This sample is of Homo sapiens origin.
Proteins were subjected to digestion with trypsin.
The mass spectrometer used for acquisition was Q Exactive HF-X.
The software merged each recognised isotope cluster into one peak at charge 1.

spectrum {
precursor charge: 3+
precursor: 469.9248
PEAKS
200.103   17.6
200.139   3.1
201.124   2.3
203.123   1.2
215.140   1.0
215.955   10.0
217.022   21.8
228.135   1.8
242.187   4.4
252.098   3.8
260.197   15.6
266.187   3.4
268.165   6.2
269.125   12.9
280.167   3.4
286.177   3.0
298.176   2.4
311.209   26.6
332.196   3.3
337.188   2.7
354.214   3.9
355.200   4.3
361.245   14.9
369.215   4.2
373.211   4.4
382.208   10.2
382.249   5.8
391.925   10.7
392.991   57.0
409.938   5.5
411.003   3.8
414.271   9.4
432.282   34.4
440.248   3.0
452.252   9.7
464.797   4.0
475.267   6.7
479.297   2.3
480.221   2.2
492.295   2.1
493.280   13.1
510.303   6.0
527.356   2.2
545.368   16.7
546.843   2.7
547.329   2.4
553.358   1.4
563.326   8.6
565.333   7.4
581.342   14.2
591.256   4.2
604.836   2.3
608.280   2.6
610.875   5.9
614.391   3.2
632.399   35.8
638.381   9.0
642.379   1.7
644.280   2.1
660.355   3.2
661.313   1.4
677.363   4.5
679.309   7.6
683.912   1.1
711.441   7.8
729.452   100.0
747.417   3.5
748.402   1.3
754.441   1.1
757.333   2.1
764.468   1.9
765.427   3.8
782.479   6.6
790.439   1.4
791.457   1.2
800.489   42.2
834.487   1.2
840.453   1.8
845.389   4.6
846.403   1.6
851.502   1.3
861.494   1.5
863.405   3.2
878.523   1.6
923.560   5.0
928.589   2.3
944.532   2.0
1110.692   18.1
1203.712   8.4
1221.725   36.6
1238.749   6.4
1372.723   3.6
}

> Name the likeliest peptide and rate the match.
AQS[Phospho]LKAPSIATIK (very strong)

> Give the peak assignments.
729.452 is y7 | 800.489 is y8 | 632.399 is y6 | 432.282 is y4 | 1110.692 is y11-H3PO4 | 200.103 is b2 | 545.368 is y5 | 260.197 is y2 | 361.245 is y3 | 581.342 is b6-H3PO4 | 269.125 is b3-H3PO4 | 382.208 is b4-H3PO4 | 414.271 is y4-H2O | 711.441 is y7-H2O | 782.479 is y8-H2O | 1238.749 is y12-H3PO4 | 268.165 is IAT-H2O internal | 510.303 is b5-H3PO4 | 845.389 is b8-H2O | 373.211 is SIAT internal | 242.187 is y2-H2O | 591.256 is b5-NH3 | 369.215 is APSI internal | 464.797 is y9 2+ | 765.427 is b8-H3PO4 | 280.167 is PSI-H2O internal | 614.391 is y6-H2O | 660.355 is y12-NH3 2+ | 863.405 is b8 | 200.139 is KA internal | 286.177 is IAT internal | 608.280 is b5 | 298.176 is PSI internal | 201.124 is SI internal | 928.589 is y9 | 604.836 is y11 2+ | 480.221 is S[Phospho]LKA internal | 527.356 is y5-H2O | 661.313 is b6-H2O | 215.140 is TI internal

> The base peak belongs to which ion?
The peak at m/z 729.452 comes from y7, that is, the last 7 residues (PSIATIK), charge 1+.

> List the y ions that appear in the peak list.
y2, y3, y4, y5, y6, y7, y8, y9 and y11.

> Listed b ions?
b2, b5 and b8.